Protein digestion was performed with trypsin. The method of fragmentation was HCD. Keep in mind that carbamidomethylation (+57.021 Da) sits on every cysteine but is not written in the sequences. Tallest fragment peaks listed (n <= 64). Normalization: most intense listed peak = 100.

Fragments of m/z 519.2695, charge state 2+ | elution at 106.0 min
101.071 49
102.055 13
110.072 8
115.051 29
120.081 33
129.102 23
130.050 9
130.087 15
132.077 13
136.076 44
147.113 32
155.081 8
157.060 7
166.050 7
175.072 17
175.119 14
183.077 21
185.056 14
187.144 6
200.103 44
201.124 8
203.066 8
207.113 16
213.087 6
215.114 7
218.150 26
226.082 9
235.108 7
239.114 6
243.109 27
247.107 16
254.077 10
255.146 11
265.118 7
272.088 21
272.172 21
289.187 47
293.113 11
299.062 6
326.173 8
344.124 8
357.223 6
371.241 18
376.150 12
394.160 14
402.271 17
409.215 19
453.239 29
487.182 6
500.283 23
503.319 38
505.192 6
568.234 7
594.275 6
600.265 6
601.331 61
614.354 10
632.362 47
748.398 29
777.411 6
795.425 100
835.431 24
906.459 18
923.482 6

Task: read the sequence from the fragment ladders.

Precursor record: m/z 519.2695 | charge 2+ | neutral mass 1036.524 Da.

y-ion series, C-terminus onward, starting at 19.018 (water plus a proton):
y1 147.113: +128.095 = K
y2 218.150: +71.037 = A
y3 289.187: +71.037 = A
y4 402.271: +113.084 = L/I
y5 503.319: +101.048 = T
y6 632.362: +129.043 = E
y7 795.425: +163.063 = Y
y8 923.482: +128.057 = Q
The gap from the last y ion to the whole peptide (MH+) is 114.05, which corresponds to a gap consistent with N, or G + G

Start at 1.007 (a proton) and follow the b series from the N-terminus:
b 115.051: +114.044 = a gap consistent with N, or G + G
b 243.109: +128.058 = Q

Together the steps give <114.044>QYETLAAK, with each open stretch written as its mass. Mass does not tell L from I, so L stands for either.

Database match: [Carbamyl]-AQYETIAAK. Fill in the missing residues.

[Carbamyl]-A accounts for the 114.044 gap (calc. 114.043).
Whole peptide: calculated 1036.519 Da, measured 1036.524.

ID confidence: 99%
Fragment assignments:
immonium Q: 101.071
immonium E: 102.055
b1: 115.051
y1-H2O: 129.102
y1-NH3: 130.087
immonium Y: 136.076
y1: 147.113
y2-NH3: 201.124
a2: 215.114
y2: 218.150
b2-NH3: 226.082
b2: 243.109
internal YE-CO: 265.118
y3: 289.187
internal YE: 293.113
internal YET-H2O: 376.150
internal YET: 394.160
y4: 402.271
y8-H2O++: 453.239
y5: 503.319
y6-H2O: 614.354
y6: 632.362
y7-H2O: 777.411
y7: 795.425
y8-NH3: 906.459
y8: 923.482
Probably co-isolated: DSSFTEVPR/2 at m/z 519.25, with y1 175.119, b2 203.066, y2 272.172, y3 371.241, y4 500.283, y5 601.331, y6 748.398, y7 835.431